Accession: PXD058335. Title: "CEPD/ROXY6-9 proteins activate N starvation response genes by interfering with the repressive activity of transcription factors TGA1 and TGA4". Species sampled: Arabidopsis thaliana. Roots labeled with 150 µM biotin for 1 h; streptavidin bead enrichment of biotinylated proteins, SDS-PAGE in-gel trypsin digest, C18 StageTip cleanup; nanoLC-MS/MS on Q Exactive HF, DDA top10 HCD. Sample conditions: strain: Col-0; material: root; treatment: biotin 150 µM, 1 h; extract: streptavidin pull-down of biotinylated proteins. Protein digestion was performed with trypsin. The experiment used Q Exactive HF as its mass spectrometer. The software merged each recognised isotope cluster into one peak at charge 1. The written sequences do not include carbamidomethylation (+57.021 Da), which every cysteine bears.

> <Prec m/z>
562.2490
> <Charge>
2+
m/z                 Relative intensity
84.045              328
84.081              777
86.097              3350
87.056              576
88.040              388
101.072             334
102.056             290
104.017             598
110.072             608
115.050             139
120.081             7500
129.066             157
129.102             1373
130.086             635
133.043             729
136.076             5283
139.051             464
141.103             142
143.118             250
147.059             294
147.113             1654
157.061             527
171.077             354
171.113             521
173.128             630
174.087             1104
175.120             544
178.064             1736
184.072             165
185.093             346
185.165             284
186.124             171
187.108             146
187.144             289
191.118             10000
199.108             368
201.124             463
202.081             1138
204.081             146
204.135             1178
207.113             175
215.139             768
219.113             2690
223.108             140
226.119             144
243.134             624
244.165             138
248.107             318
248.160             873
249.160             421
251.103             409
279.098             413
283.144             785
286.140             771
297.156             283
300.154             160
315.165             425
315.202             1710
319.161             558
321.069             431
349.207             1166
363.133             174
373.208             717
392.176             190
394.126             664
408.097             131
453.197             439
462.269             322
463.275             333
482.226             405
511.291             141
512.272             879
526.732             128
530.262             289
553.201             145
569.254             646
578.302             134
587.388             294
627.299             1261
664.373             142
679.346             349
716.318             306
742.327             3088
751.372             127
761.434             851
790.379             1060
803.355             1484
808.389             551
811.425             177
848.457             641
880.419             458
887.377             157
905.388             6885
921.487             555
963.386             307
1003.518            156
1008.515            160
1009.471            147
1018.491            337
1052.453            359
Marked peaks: y1+ 147.113 | y2+ 248.160 | y3+ 349.207 | y4+ 512.272 | y5+ 627.299 | y6+ 742.327 | y7+ 905.388 | y7++ 453.197 | y8+ 1052.453 | y8++ 526.732 | b2+ 219.113 | y1-H2O+ 129.102 | y1-NH3+ 130.086 | y7-H2O+ 887.377 | a2+ 191.118 | internal YD-CO 251.103 | internal YD 279.098 | internal YDD 394.126 | immonium K-NH3 84.081 | immonium D 88.040 | immonium F 120.081 | immonium Y 136.076
Candidates, best first:
#1 AFYDDYTTK (confidence 0.99)
Matched intensity: 55% | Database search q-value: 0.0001